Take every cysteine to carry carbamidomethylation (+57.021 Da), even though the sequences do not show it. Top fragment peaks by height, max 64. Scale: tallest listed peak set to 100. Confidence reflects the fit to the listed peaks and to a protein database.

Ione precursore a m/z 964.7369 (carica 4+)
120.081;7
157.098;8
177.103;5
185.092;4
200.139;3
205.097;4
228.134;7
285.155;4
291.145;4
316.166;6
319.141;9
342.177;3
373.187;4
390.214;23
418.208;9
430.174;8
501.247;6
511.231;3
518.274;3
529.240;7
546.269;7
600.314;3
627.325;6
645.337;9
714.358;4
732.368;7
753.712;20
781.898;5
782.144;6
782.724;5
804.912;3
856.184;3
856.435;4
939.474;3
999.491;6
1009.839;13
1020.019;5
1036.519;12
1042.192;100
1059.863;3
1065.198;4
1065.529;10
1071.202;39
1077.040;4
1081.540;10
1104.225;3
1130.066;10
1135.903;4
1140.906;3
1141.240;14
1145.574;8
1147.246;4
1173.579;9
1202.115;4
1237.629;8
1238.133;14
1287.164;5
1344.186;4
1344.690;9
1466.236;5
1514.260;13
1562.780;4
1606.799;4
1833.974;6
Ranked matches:
1. GFGGVQVSPPNENVAIHNPFRPWWERYQPVSYK 90%
PTMs: none
Formula: C180H255N49O47
Monoisotopic mass: 3854.9070 Da
Explained intensity: 65%
Bonds covered: 13 of 32
Order taken from the database: G1-F2, P10-N13, P19-K33
Peaks accounted for: 120.081 imm(F); 157.098 int(GV); 177.103 a2; 185.092 int(SP); 200.139 int(VQ-CO); 205.097 b2; 228.134 int(VQ); 285.155 int(GVQ); 291.145 a4; 319.141 b4; 342.177 int(GGVQ); 390.214 a5; 418.208 b5; 518.274 a6; 529.240 b6-NH3; 546.269 b6; 627.325 b7-H2O; 645.337 b7; 714.358 b8-H2O; 732.368 b8; 1009.839 y24(3+); 1020.019 y15(2+); 1042.192 y25(3+); 1071.202 y26(3+); 1077.040 y16(2+); 1104.225 y27(3+); 1145.574 y17(2+); 1202.115 y18(2+); 1237.629 y19(2+); 1238.133 y19(2+)+i; 1287.164 y20(2+); 1514.260 y24(2+); 1562.780 y25(2+)

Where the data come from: This sample is of Homo sapiens origin. Protein cleavage by trypsin. Fragmentation | HCD.